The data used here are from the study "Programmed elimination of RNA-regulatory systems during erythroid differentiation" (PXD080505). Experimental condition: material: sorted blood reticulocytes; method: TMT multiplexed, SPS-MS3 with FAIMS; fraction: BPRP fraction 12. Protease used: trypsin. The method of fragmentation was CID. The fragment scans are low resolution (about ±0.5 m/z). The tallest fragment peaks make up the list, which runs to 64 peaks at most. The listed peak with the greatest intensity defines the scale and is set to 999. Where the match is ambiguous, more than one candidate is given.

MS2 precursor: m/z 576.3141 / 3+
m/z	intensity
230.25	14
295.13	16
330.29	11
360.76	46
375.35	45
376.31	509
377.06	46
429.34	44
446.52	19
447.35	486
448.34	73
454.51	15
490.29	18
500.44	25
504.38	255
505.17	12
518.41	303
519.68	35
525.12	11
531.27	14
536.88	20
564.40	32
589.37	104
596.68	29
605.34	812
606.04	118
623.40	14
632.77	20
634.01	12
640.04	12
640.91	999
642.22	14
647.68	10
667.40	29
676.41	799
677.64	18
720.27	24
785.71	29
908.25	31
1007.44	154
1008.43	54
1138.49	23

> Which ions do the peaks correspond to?
| m/z | ion |
|---|---|
| 376.31 | y1 +K[+229.1629] |
| 447.35 | y2 +A |
| 518.41 | y3 +A |
| 589.37 | y4 +A |
| 720.27 | y5 +M |
| 360.76 | y5²⁺ |
| 908.25 | b6 |
| 1007.44 | b7 +V |
| 504.38 | b7²⁺ |
| 1138.49 | b8 +M |
| 605.34 | b9²⁺ +A |
| 640.91 | b10²⁺ +A |
| 676.41 | b11²⁺ +A |
| 429.34 | y2-H2O |
| 500.44 | y3-H2O |
| 667.40 | b11-H2O²⁺ |
| 448.34 | y2 iso1 |
| 1008.43 | b7 iso1 |

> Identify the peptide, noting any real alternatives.
  [+229.1629]-GLMFDDVMAAAK[+229.1629] 99%

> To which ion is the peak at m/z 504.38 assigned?
The ion observed at m/z 504.38 is b7²⁺. It represents the first 7 residues (GLMFDDV), charge 2+.